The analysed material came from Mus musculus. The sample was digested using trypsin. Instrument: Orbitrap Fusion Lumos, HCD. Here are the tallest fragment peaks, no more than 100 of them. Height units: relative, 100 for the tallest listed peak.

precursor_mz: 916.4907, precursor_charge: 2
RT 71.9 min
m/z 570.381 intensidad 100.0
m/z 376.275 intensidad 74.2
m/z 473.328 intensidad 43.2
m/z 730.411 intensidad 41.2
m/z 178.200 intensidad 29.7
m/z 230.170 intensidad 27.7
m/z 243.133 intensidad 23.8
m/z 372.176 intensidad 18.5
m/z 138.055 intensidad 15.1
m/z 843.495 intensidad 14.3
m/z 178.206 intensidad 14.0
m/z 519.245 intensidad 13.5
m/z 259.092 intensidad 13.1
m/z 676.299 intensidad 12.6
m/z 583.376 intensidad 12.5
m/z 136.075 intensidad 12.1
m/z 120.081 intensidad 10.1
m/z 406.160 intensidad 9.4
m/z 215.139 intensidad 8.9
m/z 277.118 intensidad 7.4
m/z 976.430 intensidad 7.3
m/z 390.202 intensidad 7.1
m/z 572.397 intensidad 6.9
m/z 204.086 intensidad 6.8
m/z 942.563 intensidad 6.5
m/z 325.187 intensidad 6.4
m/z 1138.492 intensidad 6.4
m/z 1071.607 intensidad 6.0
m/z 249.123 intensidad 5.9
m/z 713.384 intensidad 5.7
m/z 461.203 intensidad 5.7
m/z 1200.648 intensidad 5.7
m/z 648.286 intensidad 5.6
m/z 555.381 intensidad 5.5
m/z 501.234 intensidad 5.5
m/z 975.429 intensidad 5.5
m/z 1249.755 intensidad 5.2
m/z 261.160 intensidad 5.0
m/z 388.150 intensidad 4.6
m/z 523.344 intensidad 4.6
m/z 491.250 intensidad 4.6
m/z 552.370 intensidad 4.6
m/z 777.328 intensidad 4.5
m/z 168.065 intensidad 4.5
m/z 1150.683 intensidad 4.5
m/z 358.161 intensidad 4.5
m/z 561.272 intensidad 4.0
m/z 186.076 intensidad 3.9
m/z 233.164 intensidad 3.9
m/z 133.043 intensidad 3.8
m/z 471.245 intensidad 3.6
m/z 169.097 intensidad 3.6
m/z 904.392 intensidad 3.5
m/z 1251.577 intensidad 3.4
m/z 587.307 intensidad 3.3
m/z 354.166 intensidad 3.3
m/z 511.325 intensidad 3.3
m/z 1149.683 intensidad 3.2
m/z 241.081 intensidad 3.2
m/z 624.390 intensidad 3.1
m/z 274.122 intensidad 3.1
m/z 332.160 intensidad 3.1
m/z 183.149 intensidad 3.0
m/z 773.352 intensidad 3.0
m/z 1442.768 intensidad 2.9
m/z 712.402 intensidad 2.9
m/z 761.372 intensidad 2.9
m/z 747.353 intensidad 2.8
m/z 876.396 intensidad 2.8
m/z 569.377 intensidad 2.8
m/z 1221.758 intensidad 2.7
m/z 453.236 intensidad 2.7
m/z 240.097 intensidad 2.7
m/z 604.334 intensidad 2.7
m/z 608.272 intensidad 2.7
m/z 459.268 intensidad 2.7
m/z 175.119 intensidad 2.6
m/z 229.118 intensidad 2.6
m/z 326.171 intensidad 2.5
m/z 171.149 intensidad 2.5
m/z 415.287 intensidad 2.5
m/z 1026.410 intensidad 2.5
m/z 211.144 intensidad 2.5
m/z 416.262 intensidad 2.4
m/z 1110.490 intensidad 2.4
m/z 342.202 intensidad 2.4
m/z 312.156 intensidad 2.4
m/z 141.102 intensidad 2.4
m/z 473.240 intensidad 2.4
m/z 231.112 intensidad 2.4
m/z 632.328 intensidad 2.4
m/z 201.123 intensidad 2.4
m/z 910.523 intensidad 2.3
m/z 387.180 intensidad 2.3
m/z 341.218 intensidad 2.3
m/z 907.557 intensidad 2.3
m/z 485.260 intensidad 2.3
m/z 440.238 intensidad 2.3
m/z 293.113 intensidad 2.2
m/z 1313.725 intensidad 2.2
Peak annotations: 376.28 y1; 473.33 y2; 570.38 y3; 730.41 y4; 843.50 y5; 942.56 y6; 1071.61 y7; 1200.65 y8; 1313.73 y9; 243.13 b2; 372.18 b3; 519.25 b4; 632.33 b5; 761.37 b6; 552.37 y3-H2O; 712.40 y4-H2O; 713.38 y4-NH3; 354.17 b3-H2O; 501.23 b4-H2O; 215.14 a2; 491.25 a4; 604.33 a5; 201.12 int(EV-CO); 229.12 int(EV); 233.16 int(FL-CO); 241.08 int(EE-H2O); 249.12 int(EF-CO); 259.09 int(EE); 261.16 int(FL); 274.12 int(LC(cam)); 277.12 int(EF); 342.20 int(EVL); 358.16 int(EEV); 388.15 int(EEF-H2O); 390.20 int(EFL); 406.16 int(EEF); 471.25 int(LEEV); 120.08 Imm-F; 133.04 Imm-C(cam); 230.17 whole tag
Peptide call: IEEFLEEVLC(cam)PPK(tmt)
Probability: 99%
Modified residues: carbamidomethylation on C10 and a TMT 6/10/11-plex tag on K13; Calculated mass: 1830.9640 Da; Error: +1.5 ppm; Intensity explained: 64%; Bond coverage: 11 of 12; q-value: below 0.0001; From protein: Chloride intracellular channel protein 4 (Clic4, Q9QYB1); Taxon: Mus musculus